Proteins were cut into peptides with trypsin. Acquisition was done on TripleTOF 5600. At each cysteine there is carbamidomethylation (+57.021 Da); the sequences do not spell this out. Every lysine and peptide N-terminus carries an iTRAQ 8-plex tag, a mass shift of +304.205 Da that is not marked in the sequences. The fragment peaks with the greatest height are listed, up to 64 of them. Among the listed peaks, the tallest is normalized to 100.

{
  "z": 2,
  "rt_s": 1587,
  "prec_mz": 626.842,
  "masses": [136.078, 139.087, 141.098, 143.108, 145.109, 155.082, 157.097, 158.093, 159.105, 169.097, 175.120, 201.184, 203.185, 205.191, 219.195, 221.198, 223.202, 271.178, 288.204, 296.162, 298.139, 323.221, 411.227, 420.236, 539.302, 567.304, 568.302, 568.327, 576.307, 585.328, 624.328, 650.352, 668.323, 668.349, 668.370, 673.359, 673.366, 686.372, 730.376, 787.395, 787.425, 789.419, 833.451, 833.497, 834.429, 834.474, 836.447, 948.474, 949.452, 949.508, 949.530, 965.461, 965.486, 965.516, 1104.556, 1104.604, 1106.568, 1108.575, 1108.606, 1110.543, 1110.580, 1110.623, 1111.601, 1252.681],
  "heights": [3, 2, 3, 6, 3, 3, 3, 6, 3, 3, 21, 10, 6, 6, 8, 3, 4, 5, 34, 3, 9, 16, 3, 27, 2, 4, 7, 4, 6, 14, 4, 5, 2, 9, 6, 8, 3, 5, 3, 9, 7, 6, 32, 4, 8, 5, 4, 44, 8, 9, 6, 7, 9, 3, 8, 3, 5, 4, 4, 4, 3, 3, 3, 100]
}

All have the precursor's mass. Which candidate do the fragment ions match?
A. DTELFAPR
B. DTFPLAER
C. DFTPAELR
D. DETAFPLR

Option C. The matched b and y ions number 3 for A, 6 for B, 10 for C and 5 for D.

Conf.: 0.99
Peak identities: precursor 1252.681; y2 288.204; y7 833.451; b1 420.236; y1 175.120; y5 585.328; b3 668.349; b6 965.486; int(PAE) 298.139; y5-NH3 568.302; y1-NH3 158.093; y6-H2O 668.370; y2-NH3 271.178; b3-H2O 650.352; y6 686.372; b5 836.447; b2 567.304; a2 539.302